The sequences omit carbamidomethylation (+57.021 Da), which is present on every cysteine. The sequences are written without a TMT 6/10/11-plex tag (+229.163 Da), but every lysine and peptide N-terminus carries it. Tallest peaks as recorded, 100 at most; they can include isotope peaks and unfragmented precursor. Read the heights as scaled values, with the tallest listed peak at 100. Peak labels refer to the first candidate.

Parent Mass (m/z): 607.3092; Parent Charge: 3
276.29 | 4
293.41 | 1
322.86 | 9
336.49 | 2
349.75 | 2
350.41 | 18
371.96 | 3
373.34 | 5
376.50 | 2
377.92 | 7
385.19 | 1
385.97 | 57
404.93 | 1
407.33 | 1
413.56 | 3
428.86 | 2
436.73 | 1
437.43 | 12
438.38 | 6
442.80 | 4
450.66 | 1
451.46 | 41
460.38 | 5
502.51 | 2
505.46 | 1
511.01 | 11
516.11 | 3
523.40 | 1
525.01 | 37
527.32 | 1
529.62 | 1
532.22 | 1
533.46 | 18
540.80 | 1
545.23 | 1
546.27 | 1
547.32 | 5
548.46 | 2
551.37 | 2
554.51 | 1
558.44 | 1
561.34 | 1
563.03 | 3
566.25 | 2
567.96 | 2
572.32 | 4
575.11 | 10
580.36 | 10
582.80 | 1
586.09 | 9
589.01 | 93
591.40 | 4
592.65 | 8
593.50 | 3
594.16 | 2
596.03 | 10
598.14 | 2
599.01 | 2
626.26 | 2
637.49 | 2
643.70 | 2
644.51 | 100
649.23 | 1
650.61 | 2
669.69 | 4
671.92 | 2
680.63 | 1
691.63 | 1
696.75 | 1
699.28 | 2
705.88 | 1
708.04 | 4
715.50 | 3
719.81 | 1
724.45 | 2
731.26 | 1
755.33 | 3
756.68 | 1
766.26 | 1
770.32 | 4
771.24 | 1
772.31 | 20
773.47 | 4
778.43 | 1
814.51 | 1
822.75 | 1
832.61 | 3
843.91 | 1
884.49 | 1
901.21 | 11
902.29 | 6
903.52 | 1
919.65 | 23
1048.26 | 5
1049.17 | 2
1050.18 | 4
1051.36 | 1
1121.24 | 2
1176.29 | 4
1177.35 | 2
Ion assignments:
y2 +TR	276.29
y3 +P	373.34
y5 +SS	547.32
y6 +P	644.51
y6²⁺	322.86
y7 +Q	772.31
y8 +F	919.65
b4	699.28
b4²⁺	350.41
b5 +A	770.32
b5²⁺	385.97
b6²⁺ +M	451.46
b7²⁺ +F	525.01
b8²⁺ +Q	589.01
b11-H2O²⁺	715.50
y5 isotope	548.46
b5 isotope	771.24
y7 isotope	773.47
Peptide: AHFNAMFQPSSPTR - confident, 99%
PTMs: only the fixed ones
Elemental formula: C78[13C]4H123N22[15N]O22S
Error: +1.1 ppm
Intensity explained: 63%
Bond coverage: 8 of 13
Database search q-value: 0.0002

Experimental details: The sample comes from Homo sapiens. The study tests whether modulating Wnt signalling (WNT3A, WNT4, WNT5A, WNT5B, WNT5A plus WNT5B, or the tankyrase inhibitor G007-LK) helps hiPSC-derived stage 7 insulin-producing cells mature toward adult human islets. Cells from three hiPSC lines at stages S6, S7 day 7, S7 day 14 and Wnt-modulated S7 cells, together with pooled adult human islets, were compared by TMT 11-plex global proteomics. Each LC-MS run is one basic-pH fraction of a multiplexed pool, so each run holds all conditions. Experimental condition: run type: fraction series; material: hiPSC-derived pancreatic endocrine cells and adult pancreatic islets (mixed in TMT pool); extract: basic pH reversed-phase peptide fraction. Peptides were generated by digestion with trypsin. Instrument used: Orbitrap Fusion. Fragmentation used: CID. Fragments were measured at unit resolution, so match them within 0.5 m/z.